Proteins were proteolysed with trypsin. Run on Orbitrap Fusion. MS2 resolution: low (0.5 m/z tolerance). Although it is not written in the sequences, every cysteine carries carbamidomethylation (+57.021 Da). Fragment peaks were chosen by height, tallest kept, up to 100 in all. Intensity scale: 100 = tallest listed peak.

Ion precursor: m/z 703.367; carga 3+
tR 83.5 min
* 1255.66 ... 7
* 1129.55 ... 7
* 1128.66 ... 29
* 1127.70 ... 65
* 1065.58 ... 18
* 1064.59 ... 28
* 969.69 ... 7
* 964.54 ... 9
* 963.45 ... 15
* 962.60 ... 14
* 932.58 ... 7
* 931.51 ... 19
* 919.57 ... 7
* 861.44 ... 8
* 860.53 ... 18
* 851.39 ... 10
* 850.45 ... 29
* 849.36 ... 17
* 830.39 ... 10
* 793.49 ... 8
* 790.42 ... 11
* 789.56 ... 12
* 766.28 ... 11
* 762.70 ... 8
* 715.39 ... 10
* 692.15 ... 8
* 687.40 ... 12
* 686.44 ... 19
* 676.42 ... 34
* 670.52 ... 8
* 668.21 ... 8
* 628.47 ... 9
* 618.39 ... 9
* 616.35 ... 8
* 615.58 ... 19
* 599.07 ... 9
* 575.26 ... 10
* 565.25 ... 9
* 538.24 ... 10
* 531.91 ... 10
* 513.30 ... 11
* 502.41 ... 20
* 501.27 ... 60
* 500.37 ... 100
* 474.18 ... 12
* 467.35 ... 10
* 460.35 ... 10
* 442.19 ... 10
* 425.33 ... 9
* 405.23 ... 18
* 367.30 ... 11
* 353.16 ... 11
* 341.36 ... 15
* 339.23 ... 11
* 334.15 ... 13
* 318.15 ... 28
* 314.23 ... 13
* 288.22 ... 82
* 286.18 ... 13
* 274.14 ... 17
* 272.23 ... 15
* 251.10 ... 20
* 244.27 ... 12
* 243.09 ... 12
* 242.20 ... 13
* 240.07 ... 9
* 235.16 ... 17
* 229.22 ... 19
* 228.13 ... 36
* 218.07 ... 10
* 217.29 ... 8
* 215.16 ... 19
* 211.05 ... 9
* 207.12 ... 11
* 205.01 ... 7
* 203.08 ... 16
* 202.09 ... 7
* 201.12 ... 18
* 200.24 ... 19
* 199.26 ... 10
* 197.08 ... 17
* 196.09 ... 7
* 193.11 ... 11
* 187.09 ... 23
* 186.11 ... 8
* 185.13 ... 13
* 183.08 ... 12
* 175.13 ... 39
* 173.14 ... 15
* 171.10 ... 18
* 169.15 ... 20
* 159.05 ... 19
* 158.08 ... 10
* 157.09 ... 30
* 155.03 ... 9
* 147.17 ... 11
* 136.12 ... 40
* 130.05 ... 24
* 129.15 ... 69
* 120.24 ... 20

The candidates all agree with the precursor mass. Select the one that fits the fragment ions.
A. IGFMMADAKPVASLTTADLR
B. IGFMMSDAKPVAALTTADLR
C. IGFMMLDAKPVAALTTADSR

It's B: IGFMMSDAKPVAALTTADLR.

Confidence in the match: 0.99
Fragment assignments: 288.22 is y2; 1127.70 is y11; 175.13 is y1; 676.42 is y6; 157.09 is y1-H2O; 1128.66 is y11 iso1; 318.15 is b3; 120.24 is imm. F; 931.51 is y9; 860.53 is y8; 171.10 is b2; 963.45 is b9-H2O; 474.18 is y4; 789.56 is y7; 830.39 is y16^2; 575.26 is y5; 964.54 is b9-H2O iso1; 628.47 is y12^2; 861.44 is y8 iso1; 932.58 is y9 iso1; 969.69 is y18^2; 1255.66 is y12